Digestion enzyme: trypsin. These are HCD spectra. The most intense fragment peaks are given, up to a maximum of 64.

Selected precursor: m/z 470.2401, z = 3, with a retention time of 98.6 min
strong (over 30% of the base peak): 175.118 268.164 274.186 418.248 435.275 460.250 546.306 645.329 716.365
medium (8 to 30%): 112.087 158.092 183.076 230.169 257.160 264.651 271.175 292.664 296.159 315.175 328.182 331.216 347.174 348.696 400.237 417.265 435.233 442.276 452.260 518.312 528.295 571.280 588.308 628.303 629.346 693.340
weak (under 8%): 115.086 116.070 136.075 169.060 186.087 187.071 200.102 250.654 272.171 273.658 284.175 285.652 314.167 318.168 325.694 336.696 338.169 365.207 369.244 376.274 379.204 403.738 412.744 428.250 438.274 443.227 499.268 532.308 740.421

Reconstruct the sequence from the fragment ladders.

Given a precursor m/z of 470.2401 and a charge of 3+, the neutral mass equals 1407.698 Da.

From a start of water plus a proton (19.018), the y ions read from the C-terminal end:
y1 175.118: +156.100 = R
y2 274.186: +99.068 = V
y? 460.250: +186.064 = a gap (could be W, or A + D, or E + G, in either order)
y? 588.308: +128.058 = Q
y? 645.329: +57.021 = G
y? 716.365: +71.036 = A
Subtract the last y ion from the whole peptide (MH+): 692.34 = an unread stretch

b fragments, read from the N-terminus, starting with one proton (1.007):
b1 331.216: +330.209 = T with the terminal +229.16
b2 418.248: +87.032 = S
b3 546.306: +128.058 = Q
b4 693.340: +147.034 = M(+15.99)

The steps fix [TMT6plex]-TSQM[Oxidation]AGQ[186.064 Da]VR, where a mass stands for residues that they leave open.

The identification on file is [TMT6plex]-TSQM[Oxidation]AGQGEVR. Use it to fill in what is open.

186.064 = GE (calculated 186.064)
Peptide mass: 1407.698 Da (calculated).

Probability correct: 0.99
Fragment ions:
immonium R-17	112.087
y1-17	158.092
GE-18 internal	169.060
y1	175.118
GQ internal	186.087
GE internal	187.071
tag ion	230.169
y2-17	257.160
y2	274.186
y5-18^2	285.652
b1	331.216
b2-18	400.237
b2	418.248
y4-17	443.227
y4	460.250
a3	518.312
b3-18	528.295
b3	546.306
y5-17	571.280
y5	588.308
y6-17	628.303
b4-64	629.346
y6	645.329
b4	693.340
y7	716.365